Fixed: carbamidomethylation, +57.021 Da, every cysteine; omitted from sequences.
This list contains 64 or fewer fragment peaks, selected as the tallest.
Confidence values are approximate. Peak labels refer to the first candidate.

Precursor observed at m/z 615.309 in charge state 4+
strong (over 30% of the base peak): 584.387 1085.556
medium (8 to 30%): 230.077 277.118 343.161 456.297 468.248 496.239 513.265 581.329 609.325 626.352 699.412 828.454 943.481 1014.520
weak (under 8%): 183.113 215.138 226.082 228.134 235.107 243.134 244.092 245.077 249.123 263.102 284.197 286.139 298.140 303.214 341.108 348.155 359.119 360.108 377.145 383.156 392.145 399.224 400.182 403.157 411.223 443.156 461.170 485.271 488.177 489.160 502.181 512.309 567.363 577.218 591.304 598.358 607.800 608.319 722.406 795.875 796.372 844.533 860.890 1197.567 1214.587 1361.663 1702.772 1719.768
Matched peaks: [(303.214, "y2 +RK"), (584.387, "y5 +PAL"), (699.412, "y6 +D"), (828.454, "y7 +E"), (943.481, "y8 +D"), (1014.520, "y9 +A"), (1085.556, "y10 +A"), (1214.587, "y11 +E"), (607.800, "y11++"), (1361.663, "y12 +F"), (795.875, "y14++ +ND"), (1719.768, "y15 +E"), (228.134, "b2 +LN"), (343.161, "b3 +D"), (513.265, "b5 +LG"), (626.352, "b6 +L"), (567.363, "y5-NH3"), (1197.567, "y11-NH3"), (496.239, "b5-NH3"), (609.325, "b6-NH3"), (722.406, "b7-NH3"), (485.271, "a5"), (598.358, "a6"), (215.138, "internal IE-CO"), (226.082, "internal EN-H2O"), (230.077, "internal ND"), (235.107, "internal DF-CO"), (243.134, "internal IE"), (244.092, "internal EN"), (245.077, "internal DE"), (249.123, "internal FE-CO"), (263.102, "internal DF"), (277.118, "internal FE"), (284.197, "internal LGL"), (286.139, "internal DLG"), (341.108, "internal END-H2O"), (348.155, "internal FEA"), (359.119, "internal END"), (377.145, "internal NDF"), (392.145, "internal DFE"), (399.224, "internal DLGL"), (400.182, "internal NDLG")]
Suggested sequence: LNDLGLIENDFEAADEDPALRK
Chance of being right: 0.98
Alternative assignments: none found
Modifications: none
Theoretical neutral mass: 2457.2023 Da
Bonds covered: 15 of 21
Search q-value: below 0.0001
Taxon: Sordaria macrospora
Neutral mass: 2457.207 Da
Order not fixed by the main ion series: L1-N2, L4-G5, N9-D10, P18-L20, R21-K22

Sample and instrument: The sample was obtained from Sordaria macrospora. Recorded for this sample: strain: R19027 (wild type); genotype: wild type; genome: PRJNA391581; material: mycelium; time: 7 days; medium: BMM liquid medium; method: trypsin digestion, pH 8. Cleaved with trypsin.